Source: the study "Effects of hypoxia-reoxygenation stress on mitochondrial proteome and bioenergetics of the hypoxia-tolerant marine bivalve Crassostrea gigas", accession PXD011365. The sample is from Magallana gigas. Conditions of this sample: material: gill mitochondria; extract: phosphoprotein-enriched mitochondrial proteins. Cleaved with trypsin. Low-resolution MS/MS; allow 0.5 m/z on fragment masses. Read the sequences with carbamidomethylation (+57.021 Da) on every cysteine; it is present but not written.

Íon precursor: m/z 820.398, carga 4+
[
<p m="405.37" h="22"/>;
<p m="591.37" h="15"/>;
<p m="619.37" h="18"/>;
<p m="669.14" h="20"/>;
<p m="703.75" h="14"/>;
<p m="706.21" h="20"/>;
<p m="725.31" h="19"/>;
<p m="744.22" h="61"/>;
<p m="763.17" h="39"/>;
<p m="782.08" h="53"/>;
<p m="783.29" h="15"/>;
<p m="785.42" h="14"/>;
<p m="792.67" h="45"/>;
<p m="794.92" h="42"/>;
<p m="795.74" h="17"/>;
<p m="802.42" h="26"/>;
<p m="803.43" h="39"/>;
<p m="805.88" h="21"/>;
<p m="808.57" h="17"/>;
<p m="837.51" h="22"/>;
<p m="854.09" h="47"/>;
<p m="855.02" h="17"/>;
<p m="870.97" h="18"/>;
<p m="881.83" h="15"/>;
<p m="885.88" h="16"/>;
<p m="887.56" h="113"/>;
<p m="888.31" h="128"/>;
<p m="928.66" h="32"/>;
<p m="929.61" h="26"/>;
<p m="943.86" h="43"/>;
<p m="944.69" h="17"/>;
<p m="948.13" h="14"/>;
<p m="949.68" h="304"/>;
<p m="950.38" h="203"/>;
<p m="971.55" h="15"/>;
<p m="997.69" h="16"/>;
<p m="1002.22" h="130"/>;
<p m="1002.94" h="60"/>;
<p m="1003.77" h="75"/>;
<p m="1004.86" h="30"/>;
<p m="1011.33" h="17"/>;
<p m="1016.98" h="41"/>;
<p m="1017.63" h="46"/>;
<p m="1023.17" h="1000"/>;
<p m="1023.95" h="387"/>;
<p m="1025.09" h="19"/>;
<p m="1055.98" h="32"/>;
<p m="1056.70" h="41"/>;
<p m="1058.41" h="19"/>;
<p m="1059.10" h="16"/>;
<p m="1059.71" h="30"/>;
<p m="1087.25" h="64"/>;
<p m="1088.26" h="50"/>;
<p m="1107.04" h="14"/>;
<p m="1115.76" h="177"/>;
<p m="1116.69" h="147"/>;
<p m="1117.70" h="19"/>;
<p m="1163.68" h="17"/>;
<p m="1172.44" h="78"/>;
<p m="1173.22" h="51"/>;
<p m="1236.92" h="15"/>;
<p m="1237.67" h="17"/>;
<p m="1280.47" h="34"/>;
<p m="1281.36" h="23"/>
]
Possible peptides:
  LVGYWTSEIGGIFDMVHIWEYDNLQHR, probability 99%
Share of listed intensity explained: 45%
Cleavages seen: 7 of 26
Neutral mass: 3277.563 Da
Residues the ladder does not order: L1-V2, G3-Y4, T6-I9, G11-I12, D14-R27
Peak identities: y18³⁺ 744.22, y22³⁺ 887.56, y14²⁺ 928.66, y23³⁺ 949.68, y15²⁺ 1002.22, y25³⁺ 1023.17, y17²⁺ 1087.25, y18²⁺ 1115.76